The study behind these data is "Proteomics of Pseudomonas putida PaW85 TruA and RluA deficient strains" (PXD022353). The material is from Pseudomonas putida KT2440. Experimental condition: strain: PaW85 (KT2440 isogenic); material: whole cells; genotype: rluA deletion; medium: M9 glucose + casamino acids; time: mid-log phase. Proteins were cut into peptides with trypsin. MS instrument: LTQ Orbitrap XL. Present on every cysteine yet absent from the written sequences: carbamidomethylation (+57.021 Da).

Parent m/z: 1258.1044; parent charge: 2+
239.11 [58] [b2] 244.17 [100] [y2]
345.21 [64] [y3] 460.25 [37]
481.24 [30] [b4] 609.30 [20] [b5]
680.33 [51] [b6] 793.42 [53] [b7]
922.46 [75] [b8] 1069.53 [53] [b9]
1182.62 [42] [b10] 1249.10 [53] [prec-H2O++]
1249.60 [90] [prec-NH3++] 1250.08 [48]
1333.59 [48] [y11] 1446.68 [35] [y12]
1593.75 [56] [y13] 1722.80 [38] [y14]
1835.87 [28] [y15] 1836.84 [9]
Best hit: HTLEQALEFIQDDELCEVTPK [secure, 99%]
Theoretical neutral mass: 2514.1948 Da | Mass error: -0.2 ppm | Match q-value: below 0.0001 | Protein: Large ribosomal subunit assembly factor BipA (typA, Q88CY5) | Precursor neutral mass: 2514.194 Da